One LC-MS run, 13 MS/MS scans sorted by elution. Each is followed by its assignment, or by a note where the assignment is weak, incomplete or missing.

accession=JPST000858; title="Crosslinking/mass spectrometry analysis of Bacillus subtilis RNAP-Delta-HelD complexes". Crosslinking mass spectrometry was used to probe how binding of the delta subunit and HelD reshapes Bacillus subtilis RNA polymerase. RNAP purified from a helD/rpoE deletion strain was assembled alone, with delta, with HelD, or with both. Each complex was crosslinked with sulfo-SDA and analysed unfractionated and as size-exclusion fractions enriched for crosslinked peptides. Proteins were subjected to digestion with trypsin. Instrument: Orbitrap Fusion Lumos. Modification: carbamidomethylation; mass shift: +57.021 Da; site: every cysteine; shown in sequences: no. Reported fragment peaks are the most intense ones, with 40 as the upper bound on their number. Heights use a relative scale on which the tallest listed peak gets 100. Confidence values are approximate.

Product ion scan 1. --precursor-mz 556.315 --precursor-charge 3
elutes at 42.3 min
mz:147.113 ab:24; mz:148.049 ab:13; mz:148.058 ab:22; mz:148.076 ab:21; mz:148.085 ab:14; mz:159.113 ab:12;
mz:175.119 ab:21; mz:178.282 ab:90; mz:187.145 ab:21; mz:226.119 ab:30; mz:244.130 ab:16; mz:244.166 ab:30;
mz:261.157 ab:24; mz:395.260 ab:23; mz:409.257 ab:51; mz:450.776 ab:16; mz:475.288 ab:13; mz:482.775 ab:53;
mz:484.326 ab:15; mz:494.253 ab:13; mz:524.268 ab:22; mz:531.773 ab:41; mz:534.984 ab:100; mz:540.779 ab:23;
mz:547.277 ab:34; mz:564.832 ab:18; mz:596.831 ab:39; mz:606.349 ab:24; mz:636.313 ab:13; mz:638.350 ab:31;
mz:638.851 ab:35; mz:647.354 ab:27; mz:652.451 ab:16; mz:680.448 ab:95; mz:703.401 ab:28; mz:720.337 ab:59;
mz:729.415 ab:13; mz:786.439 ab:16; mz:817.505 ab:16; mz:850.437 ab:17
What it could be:
* TIRIPVHM[Oxidation]VETINK | confident, 99%
Monoisotopic mass: 1665.9236 Da
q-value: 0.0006
Assigned peaks: y1+ at 147.113 | a2+ at 187.145 | y2-NH3+ at 244.130 | y2+ at 261.157 | b7++ at 409.257 | y4+ at 475.288 | b8++ at 482.775 | b4+ at 484.326 | y8++ at 494.253 | precursor-CH4SO+++ at 534.984 | b10++ at 596.831 | b11-H2O++ at 638.350 | b11-H2O++ 13C at 638.851 | b11++ at 647.354 | a6+ at 652.451 | b6+ at 680.448 | y6+ at 703.401 | y7-CH4SO+ at 786.439 | b7+ at 817.505 | y7+ at 850.437

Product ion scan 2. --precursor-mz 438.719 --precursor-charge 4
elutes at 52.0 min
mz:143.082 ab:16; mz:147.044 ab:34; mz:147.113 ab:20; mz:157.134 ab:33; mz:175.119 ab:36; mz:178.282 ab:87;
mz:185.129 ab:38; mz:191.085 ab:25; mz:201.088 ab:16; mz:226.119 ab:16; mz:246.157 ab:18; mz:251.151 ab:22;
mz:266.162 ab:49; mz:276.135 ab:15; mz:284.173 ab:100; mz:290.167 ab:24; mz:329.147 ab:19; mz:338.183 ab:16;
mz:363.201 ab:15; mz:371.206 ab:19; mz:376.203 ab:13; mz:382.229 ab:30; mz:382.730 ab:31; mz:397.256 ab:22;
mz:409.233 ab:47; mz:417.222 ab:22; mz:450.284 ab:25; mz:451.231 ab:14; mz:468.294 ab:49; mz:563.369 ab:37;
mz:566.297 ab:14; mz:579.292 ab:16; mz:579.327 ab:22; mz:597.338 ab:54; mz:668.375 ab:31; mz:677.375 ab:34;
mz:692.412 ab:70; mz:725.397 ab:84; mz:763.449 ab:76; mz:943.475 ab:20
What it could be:
* YGNKFQASMGAEAIHK | confident, 99%
Monoisotopic mass: 1750.8461 Da
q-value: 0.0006
Assigned peaks: y1+ at 147.113 | y2-H2O+ at 266.162 | y2+ at 284.173 | y5-H2O++ at 290.167 | internal-GAEA at 329.147 | y7++ at 363.201 | y3+ at 397.256 | y4-H2O+ at 450.284 | internal-EAIH at 451.231 | y4+ at 468.294 | y5-H2O+ at 579.327 | y5+ at 597.338 | y6+ at 668.375 | y7+ at 725.397 | y9+ at 943.475

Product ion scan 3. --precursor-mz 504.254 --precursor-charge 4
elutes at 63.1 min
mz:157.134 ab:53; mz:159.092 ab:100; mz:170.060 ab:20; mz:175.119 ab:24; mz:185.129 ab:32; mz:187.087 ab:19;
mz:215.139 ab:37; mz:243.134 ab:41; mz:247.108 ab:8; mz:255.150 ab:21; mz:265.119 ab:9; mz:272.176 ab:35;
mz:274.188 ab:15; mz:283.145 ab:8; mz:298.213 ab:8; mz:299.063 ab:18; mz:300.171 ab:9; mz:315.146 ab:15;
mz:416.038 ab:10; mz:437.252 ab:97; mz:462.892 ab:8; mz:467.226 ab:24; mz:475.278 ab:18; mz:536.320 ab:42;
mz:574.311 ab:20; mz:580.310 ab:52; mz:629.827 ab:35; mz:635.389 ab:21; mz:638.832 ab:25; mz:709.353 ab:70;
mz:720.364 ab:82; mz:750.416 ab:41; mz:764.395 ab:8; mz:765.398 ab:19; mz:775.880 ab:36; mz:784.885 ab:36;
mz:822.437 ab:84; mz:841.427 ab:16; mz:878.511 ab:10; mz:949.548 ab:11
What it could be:
* GAWLEYETDAKDVVYVR | confident, 99%
Monoisotopic mass: 2012.9844 Da
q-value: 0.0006
Assigned peaks: immonium W at 159.092 | y1+ at 175.119 | internal-LE-CO at 215.139 | internal-LE at 243.134 | internal-WL-CO at 272.176 | y2+ at 274.188 | internal-WL at 300.171 | b3+ at 315.146 | y3+ at 437.252 | y8++ at 475.278 | y4+ at 536.320 | y10-H2O++ at 574.311 | y5+ at 635.389 | y11-H2O++ at 638.832 | y12-H2O++ at 720.364 | y6+ at 750.416 | y13-H2O++ at 784.885 | y14-H2O++ at 841.427 | y7+ at 878.511 | y8+ at 949.548

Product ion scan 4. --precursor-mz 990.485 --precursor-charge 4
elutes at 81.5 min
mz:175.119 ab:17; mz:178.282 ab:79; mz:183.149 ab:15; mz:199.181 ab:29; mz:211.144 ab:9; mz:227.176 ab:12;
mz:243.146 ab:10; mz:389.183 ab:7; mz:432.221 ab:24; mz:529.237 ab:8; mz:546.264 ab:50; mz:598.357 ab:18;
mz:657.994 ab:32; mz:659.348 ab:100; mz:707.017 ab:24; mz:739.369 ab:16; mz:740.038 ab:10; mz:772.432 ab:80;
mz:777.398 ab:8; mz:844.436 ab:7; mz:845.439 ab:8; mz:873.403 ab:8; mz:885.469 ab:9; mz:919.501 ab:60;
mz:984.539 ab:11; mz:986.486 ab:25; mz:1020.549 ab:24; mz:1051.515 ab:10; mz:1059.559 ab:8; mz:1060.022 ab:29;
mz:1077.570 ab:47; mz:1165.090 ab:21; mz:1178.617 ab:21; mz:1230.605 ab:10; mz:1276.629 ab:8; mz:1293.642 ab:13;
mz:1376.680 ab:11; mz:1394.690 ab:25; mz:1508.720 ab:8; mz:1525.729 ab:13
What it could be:
* LQNKETGELKEQEVFMGDFPLMTESGTFIINGAER | fairly confident, 90%
Monoisotopic mass: 3957.9129 Da
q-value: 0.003
Assigned peaks: y1+ at 175.119 | internal-PL-CO at 183.149 | internal-II-CO at 199.181 | internal-PL at 211.144 | internal-II at 227.176 | internal-NK at 243.146 | y4+ at 432.221 | y5-NH3+ at 529.237 | y5+ at 546.264 | y6+ at 659.348 | y7+ at 772.432 | y8+ at 919.501 | y9+ at 1020.549 | y10-H2O+ at 1059.559 | y10+ at 1077.570 | y12-NH3+ at 1276.629 | y12+ at 1293.642 | y13-H2O+ at 1376.680 | y13+ at 1394.690 | y14-NH3+ at 1508.720 | y14+ at 1525.729

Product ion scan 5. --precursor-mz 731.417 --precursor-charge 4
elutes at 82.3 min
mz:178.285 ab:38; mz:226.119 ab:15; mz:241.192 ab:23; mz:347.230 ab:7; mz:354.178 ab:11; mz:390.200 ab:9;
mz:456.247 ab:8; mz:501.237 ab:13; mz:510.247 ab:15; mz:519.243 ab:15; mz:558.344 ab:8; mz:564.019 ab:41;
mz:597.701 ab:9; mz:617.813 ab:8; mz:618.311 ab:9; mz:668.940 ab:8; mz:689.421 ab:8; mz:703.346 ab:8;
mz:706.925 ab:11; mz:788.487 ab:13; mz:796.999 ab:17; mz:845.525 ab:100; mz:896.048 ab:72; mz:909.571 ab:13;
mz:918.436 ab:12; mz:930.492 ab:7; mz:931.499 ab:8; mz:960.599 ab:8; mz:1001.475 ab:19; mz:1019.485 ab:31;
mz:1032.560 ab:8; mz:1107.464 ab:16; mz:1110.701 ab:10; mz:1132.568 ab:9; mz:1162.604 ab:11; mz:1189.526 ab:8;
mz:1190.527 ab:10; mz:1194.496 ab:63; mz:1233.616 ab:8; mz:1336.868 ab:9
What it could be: unassigned

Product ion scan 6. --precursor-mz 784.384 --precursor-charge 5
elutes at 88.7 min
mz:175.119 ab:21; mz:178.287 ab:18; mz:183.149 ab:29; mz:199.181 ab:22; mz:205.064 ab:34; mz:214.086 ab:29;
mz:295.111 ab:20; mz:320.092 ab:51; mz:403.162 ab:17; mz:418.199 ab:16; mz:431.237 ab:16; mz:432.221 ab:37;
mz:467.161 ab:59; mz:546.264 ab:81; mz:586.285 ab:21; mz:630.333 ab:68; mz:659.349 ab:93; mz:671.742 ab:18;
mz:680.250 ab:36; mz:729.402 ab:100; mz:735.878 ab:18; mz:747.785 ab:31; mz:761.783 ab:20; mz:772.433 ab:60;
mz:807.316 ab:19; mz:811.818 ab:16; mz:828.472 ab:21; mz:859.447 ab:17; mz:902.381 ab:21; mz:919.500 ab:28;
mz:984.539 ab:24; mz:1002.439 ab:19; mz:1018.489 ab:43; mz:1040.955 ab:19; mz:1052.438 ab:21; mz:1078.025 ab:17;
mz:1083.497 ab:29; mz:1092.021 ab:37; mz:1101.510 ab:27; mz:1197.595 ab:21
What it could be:
* LINKETGEVKDQDVFM[Oxidation]GDFPIMTDTGTFIINGAER | fairly confident, 90%
Monoisotopic mass: 3916.8863 Da
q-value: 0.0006
Assigned peaks: y1+ at 175.119 | a2+ at 199.181 | internal-M[Oxidation]G at 205.064 | internal-FM[Oxidation] at 295.111 | internal-M[Oxidation]GD at 320.092 | y4+ at 432.221 | internal-FM[Oxidation]GD at 467.161 | y5+ at 546.264 | y6+ at 659.349 | b13++ at 735.878 | y7+ at 772.433 | y8+ at 919.500 | b9+ at 984.539 | b18++ at 1018.489 | b19++ at 1092.021 | y20++ at 1101.510

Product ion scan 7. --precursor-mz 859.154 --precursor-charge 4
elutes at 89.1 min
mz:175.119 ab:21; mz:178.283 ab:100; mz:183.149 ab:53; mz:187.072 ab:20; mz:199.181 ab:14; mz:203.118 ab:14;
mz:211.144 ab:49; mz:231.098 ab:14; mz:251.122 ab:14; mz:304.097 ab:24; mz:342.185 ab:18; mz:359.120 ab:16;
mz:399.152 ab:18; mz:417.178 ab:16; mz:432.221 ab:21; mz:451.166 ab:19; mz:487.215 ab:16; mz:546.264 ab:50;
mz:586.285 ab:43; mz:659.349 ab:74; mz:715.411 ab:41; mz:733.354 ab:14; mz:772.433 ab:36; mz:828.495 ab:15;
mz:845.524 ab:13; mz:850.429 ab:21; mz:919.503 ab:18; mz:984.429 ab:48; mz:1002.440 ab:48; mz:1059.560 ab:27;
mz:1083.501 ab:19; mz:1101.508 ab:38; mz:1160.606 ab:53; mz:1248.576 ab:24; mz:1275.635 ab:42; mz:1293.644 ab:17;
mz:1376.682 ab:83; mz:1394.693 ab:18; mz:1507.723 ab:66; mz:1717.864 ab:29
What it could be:
* ETGEVKDQDVFMGDFPIMTDTGTFIINGAER | fairly confident, 90%
Monoisotopic mass: 3432.5854 Da
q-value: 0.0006
Assigned peaks: y1+ at 175.119 | internal-PI-CO at 183.149 | internal-GE at 187.072 | internal-PI at 211.144 | b2+ at 231.098 | internal-MGD at 304.097 | internal-PIM at 342.185 | internal-DQD at 359.120 | b4-H2O+ at 399.152 | internal-GDFP at 417.178 | y4+ at 432.221 | internal-FMGD at 451.166 | internal-KDQD at 487.215 | y5+ at 546.264 | y6+ at 659.349 | y7+ at 772.433 | y8+ at 919.503 | b9-H2O+ at 984.429 | b9+ at 1002.440 | y10-H2O+ at 1059.560 | b10-H2O+ at 1083.501 | b10+ at 1101.508 | y11-H2O+ at 1160.606 | b11+ at 1248.576 | y12-H2O+ at 1275.635 | y12+ at 1293.644 | y13-H2O+ at 1376.682 | y13+ at 1394.693 | y14-H2O+ at 1507.723 | y16-H2O+ at 1717.864

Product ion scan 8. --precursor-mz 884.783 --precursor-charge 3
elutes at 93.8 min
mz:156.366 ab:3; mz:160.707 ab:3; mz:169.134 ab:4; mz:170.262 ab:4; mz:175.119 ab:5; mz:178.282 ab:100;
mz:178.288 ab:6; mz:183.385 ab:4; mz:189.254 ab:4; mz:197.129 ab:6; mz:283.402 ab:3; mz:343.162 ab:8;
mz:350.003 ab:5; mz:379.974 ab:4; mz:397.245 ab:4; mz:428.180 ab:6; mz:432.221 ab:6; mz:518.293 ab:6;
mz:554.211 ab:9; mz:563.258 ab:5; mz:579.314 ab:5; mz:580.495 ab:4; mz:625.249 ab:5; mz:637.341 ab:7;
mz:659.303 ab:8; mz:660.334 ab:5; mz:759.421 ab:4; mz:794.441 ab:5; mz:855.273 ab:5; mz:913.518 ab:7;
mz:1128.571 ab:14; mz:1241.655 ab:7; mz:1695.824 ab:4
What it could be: no peptide assigned

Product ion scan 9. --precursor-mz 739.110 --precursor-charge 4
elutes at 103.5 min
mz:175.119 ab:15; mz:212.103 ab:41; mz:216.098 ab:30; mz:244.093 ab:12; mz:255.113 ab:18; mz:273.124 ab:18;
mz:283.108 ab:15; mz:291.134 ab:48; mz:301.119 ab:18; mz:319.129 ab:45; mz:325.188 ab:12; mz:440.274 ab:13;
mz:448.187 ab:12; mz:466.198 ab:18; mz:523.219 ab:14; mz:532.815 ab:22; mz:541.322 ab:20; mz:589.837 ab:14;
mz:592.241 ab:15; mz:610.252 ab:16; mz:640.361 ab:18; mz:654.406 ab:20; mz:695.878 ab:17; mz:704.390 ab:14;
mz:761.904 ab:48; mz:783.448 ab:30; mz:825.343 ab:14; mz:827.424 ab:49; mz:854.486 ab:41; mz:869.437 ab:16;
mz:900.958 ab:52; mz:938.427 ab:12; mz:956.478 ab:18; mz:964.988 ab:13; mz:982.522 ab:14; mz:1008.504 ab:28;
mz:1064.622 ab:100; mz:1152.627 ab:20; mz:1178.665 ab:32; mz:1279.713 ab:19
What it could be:
* EFFESSQLSQFMDQANPLAELTHKR | fairly confident, 90%
Monoisotopic mass: 2952.4076 Da
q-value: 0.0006
Assigned peaks: y1+ at 175.119 | internal-NPL at 325.188 | y3+ at 440.274 | y9++ at 532.815 | y4+ at 541.322 | y10++ at 589.837 | y5+ at 654.406 | y6+ at 783.448 | y7+ at 854.486 | y9+ at 1064.622 | y10+ at 1178.665

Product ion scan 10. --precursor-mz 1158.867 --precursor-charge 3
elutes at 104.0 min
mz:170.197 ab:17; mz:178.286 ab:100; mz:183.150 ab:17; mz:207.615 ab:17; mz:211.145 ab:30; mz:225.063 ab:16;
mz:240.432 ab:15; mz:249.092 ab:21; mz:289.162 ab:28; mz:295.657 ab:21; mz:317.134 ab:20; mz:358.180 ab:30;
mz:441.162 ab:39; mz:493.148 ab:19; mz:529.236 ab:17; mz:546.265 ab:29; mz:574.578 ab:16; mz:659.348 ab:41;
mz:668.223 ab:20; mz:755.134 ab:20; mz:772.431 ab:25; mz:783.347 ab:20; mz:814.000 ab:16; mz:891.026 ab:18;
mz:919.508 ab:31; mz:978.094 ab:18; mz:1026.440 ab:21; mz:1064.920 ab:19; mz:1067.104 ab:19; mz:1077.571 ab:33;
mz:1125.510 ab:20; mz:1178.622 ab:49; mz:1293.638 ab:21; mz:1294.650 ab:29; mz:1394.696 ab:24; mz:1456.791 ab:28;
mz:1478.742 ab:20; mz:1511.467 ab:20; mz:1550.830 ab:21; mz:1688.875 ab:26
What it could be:
* ETGEVKDHDVFM[Oxidation]GDFPIM[Oxidation]TDTGTFIINGAER | fairly confident, 90%
Monoisotopic mass: 3473.5755 Da
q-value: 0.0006
Assigned peaks: internal-PIM[Oxidation] at 358.180 | y5-NH3+ at 529.236 | y5+ at 546.265 | y6+ at 659.348 | y7+ at 772.431 | y8+ at 919.508 | y10+ at 1077.571 | y11+ at 1178.622 | y12+ at 1293.638 | y12+ 13C at 1294.650 | y13+ at 1394.696

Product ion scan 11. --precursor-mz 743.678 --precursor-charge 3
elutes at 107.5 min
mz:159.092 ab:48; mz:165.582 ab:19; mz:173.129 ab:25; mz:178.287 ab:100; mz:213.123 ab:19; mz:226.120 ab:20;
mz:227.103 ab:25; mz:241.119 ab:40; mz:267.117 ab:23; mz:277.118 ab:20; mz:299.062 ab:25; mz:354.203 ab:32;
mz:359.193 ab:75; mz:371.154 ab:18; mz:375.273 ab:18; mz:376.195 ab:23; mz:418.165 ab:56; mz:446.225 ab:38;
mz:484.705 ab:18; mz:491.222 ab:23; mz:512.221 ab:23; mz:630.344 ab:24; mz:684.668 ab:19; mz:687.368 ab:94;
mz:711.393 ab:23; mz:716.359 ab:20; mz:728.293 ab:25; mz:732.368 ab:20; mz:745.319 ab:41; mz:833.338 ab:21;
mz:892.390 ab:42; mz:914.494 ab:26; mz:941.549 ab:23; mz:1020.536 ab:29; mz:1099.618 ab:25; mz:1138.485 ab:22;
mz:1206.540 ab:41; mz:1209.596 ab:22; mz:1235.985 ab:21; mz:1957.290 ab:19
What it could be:
* [Acetyl]-M[Oxidation]LDVNNFEYMNIGLASPDK | fairly confident, 90%
Monoisotopic mass: 2228.0130 Da
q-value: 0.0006
Assigned peaks: y3+ at 359.193 | internal-ASPD at 371.154 | b3+ at 418.165 | y4+ at 446.225 | y6+ at 630.344 | y7+ at 687.368 | b6-NH3+ at 728.293 | b6+ at 745.319 | b7+ at 892.390 | y9+ at 914.494

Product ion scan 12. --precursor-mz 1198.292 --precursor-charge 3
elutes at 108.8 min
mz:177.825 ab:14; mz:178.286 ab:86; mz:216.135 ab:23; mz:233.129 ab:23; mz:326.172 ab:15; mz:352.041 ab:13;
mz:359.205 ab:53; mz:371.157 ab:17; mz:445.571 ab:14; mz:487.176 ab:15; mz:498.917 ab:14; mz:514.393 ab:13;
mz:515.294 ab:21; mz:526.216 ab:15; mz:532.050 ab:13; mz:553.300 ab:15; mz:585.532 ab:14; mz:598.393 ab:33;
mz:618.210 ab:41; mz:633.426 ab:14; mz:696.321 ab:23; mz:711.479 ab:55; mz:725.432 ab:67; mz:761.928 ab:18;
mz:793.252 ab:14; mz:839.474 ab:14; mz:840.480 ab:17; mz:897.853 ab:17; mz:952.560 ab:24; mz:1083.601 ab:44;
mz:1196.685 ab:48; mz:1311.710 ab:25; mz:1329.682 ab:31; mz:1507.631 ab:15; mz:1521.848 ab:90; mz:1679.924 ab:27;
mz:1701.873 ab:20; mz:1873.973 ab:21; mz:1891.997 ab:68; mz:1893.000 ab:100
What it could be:
* GVISKILPEEDM[Oxidation]PYLPDGTPIDIMLNPLGVPSR | fairly confident, 90%
Monoisotopic mass: 3591.8568 Da
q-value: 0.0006
Assigned peaks: internal-SK at 216.135 | internal-LPD at 326.172 | y3+ at 359.205 | internal-PDGT at 371.157 | y5+ at 515.294 | b6+ at 598.393 | internal-PEEDM[Oxidation] at 618.210 | b7+ at 711.479 | y7+ at 725.432 | y8+ at 839.474 | y9+ at 952.560 | y10+ at 1083.601 | y11+ at 1196.685 | y12+ at 1311.710 | y14+ at 1521.848 | y16+ at 1679.924 | b15+ at 1701.873 | y18-H2O+ at 1873.973 | y18+ at 1891.997 | y18+ 13C at 1893.000

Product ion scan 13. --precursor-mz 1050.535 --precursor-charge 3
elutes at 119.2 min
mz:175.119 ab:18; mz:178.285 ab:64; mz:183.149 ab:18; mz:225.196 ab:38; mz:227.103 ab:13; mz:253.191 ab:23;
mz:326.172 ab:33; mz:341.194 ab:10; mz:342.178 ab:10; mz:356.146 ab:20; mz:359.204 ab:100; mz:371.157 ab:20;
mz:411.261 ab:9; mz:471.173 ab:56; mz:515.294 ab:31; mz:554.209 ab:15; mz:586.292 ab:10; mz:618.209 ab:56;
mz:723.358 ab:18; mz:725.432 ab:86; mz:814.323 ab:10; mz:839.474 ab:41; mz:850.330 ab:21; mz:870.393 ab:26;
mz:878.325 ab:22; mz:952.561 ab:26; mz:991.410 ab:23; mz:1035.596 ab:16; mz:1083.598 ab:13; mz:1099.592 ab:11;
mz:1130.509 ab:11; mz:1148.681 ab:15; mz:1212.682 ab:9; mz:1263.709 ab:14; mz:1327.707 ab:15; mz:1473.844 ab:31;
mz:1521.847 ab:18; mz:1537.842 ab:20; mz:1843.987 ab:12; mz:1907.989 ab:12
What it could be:
* IVPEEDMPYLPDGRPIDIM[Oxidation]LNPLGVPSR | fairly confident, 90%
Monoisotopic mass: 3148.5937 Da
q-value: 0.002
Assigned peaks: y1+ at 175.119 | internal-VPE at 326.172 | y3-H2O+ at 341.194 | y3-NH3+ at 342.178 | internal-PEE at 356.146 | y3+ at 359.204 | internal-PEED at 471.173 | y5+ at 515.294 | internal-PYLPD at 586.292 | y7+ at 725.432 | y8+ at 839.474 | y9+ at 952.561 | y10-CH4SO+ at 1035.596 | y10+ at 1099.592 | y11-CH4SO+ at 1148.681 | y11+ at 1212.682 | y12-CH4SO+ at 1263.709 | y12+ at 1327.707 | y14-CH4SO+ at 1473.844 | y14+ at 1537.842